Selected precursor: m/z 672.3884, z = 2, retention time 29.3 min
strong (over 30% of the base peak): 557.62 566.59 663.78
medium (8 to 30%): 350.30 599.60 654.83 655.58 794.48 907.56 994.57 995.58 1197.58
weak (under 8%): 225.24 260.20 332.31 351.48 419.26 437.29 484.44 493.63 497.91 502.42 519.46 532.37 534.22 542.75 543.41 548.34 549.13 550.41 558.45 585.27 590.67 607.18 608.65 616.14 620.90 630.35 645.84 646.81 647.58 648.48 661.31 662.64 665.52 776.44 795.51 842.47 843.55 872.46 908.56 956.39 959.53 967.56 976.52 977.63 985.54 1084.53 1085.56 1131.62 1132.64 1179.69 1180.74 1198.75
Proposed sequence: LVHSLEYNKLK
Certainty: very high, 99%
PTMs: none; Elemental formula: C62H102N16O17; Calculated monoisotopic mass: 1342.7609 Da; Explained intensity: 78%; Cleavages seen: 9 of 10; Neutral mass: 1342.762 Da; Residues whose order the peaks leave open: L1-V2
Fragment annotation:
* 566.59 = y9++
* 663.78 = precursor-H2O++
* 557.62 = y9-H2O++
* 994.57 = y8
* 794.48 = y6
* 907.56 = y7
* 599.60 = b10++
* 995.58 = y8 isotope
* 1197.58 = b10
* 350.30 = b3
* 1198.75 = b10 isotope
* 1084.53 = b9
* 532.37 = b5-H2O
* 332.31 = b3-H2O
* 1131.62 = y9
* 908.56 = y7 isotope
* 1179.69 = b10-H2O
* 795.51 = y6 isotope
* 550.41 = b5
* 956.39 = b8
* 502.42 = y4
* 484.44 = y4-H2O
* 437.29 = b4
* 842.47 = b7
* 665.52 = y5
* 648.48 = y5-NH3
* 1132.64 = y9 isotope
* 1085.56 = b9 isotope
* 976.52 = y8-H2O
* 260.20 = y2
* 843.55 = b7 isotope
* 351.48 = b3 isotope

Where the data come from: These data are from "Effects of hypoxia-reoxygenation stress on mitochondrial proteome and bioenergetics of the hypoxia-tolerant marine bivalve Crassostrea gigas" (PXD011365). Source organism: Magallana gigas. Cleaved with trypsin. Fragmentation by CID. Low-resolution MS/MS; allow 0.5 m/z on fragment masses.